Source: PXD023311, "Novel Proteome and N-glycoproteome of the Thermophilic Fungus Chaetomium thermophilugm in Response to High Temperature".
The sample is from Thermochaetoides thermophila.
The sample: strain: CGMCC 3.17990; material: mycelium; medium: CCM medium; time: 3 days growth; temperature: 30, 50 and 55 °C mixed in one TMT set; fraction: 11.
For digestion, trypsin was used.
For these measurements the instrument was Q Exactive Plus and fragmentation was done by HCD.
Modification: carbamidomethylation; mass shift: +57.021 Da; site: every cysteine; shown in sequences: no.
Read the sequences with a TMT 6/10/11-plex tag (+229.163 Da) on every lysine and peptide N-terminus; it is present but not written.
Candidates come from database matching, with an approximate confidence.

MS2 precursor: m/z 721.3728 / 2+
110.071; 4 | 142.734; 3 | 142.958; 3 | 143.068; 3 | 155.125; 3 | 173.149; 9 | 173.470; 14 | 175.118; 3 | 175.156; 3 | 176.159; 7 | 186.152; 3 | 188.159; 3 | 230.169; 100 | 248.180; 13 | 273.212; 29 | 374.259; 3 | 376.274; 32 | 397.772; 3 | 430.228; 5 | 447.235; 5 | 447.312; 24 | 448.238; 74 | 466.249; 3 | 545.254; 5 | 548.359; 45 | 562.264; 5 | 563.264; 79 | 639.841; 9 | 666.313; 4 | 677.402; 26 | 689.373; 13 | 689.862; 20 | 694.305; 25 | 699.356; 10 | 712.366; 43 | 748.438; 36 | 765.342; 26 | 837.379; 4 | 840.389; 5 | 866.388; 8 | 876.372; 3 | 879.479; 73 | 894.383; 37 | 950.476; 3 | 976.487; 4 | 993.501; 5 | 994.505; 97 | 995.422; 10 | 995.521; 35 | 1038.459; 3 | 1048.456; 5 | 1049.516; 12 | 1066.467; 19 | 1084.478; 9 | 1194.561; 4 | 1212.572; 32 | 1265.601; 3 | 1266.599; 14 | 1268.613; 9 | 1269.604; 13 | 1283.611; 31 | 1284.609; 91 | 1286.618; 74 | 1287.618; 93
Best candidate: W(+31.99)DMAETAK
Estimated confidence: 90%
Modified residues: dioxidation on W1 | Elemental formula: C57[13C]8H102N12[15N]2O20S | Monoisotopic mass: 1440.7325 Da | Mass error: -1.0 ppm | Share of listed intensity explained: 56% | Backbone bonds with an ion: 7 of 7 | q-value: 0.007 | From protein: Saccharopine dehydrogenase [NAD(+), L-lysine-forming] (CTHT_0060440, G0SF14) | Position in protein: 224-231 | Protein's organism: Chaetomium thermophilum | Observed mass: 1440.731 Da | Stretches of unproven order: none
Assignments:
cleaved tag	230.169
y1	376.274
y2	447.312
b1	448.238
b2-H2O	545.254
y3	548.359
b2	563.264
a3	666.313
y4	677.402
b3	694.305
precursor-H2O^2	712.366
y5	748.438
b4	765.342
a5	866.388
b5-H2O	876.372
y6	879.479
b5	894.383
y7-H2O	976.487
y7	994.505
b6	995.422
b7-H2O	1048.456
b7	1066.467